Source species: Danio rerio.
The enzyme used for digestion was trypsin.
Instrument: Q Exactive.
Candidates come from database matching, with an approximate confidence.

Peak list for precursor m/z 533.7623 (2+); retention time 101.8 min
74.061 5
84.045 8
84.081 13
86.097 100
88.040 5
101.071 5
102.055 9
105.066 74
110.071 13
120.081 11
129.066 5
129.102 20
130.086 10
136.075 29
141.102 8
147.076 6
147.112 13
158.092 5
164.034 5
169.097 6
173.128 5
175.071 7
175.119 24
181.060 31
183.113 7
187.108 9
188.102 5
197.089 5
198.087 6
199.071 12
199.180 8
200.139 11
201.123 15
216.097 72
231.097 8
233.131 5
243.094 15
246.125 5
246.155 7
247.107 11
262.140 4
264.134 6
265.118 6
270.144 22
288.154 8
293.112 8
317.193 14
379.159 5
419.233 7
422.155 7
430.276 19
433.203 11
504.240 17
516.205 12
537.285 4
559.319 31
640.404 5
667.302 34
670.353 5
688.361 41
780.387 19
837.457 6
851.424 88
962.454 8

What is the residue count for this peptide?
Peptide length = 9 residues.

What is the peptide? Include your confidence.
SQYEEIAAR (high)

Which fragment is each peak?
86.097 -> Imm-L/I, 851.424 -> y7, 216.097 -> b2, 688.361 -> y6, 559.319 -> y5, 136.075 -> Imm-Y, 175.119 -> y1, 430.276 -> y4, 317.193 -> y3, 199.071 -> b2-NH3, 102.055 -> Imm-E, 962.454 -> y8-NH3, 293.112 -> int YE, 84.045 -> Imm-E-H2O, 422.155 -> int YEE, 246.155 -> y2, 265.118 -> int YE-CO, 198.087 -> b2-H2O, 670.353 -> y6-H2O, 188.102 -> a2, 379.159 -> b3, 101.071 -> Imm-Q, 158.092 -> y1-NH3

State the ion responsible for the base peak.
The peak at m/z 86.097 is the ion Imm-L/I, which here means the immonium ion of leucine or isoleucine.

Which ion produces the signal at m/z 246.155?
m/z 246.155 is labelled y2, which refers to the last 2 residues (AR), charge 1+.